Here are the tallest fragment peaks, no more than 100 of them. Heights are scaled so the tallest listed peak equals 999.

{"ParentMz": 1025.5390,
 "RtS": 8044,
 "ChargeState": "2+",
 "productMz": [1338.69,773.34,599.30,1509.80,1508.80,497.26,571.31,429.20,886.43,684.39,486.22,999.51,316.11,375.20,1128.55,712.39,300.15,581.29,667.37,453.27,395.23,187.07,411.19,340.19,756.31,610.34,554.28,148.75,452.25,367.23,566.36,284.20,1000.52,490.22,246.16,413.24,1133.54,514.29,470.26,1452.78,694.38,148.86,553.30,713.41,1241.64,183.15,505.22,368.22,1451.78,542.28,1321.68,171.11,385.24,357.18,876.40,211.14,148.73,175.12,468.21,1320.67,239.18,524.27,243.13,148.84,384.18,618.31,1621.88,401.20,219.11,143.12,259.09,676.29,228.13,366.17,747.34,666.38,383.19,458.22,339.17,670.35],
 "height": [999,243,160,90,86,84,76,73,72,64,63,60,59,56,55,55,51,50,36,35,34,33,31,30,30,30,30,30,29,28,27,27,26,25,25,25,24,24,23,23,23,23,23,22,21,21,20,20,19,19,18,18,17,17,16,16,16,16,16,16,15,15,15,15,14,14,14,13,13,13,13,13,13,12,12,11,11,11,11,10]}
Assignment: IGEELGIPIEIIPGEDEAR
Reliability: very strong
Modified residues: none
Formula: C90H148N22O32
Monoisotopic mass: 2049.0630 Da
Matched intensity: 78%
Backbone bonds with an ion: 16 of 18
Order taken from the database: I1-G2, G14-E15
Peak assignments:
175.12	y1 +R
246.16	y2 +A
375.20	y3 +E
490.22	y4 +D
676.29	y6 +GE
773.34	y7 +P
886.43	y8 +I
999.51	y9 +I
1128.55	y10 +E
1241.64	y11 +I
1338.69	y12 +P
1451.78	y13 +I
1508.80	y14 +G
1621.88	y15 +L
171.11	b2 +IG
300.15	b3 +E
429.20	b4 +E
542.28	b5 +L
599.30	b6 +G
712.39	b7 +I
756.31	y7-NH3
1320.67	y12-H2O
411.19	b4-H2O
524.27	b5-H2O
581.29	b6-H2O
694.38	b7-H2O
143.12	a2
401.20	a4
514.29	a5
571.31	a6
684.39	a7
183.15	IP-CO internal
187.07	GE internal
211.14	IP internal
243.13	EL internal
259.09	EE internal
284.20	LGI internal
316.11	GEE internal
340.19	PIE internal
413.24	ELGI internal
453.27	IPIE internal
566.36	PIEII internal
1321.68	y12-H2O iso1
1452.78	y13 iso1
1509.80	y14 iso1

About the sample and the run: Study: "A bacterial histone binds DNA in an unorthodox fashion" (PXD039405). Conditions of this sample: organism: Bdellovibrio bacteriovorus; material: cells; extract: whole cell extract; method: Q Exactive, HCD, 120 min gradient. Cleavage enzyme: trypsin. Ions fragmented via HCD.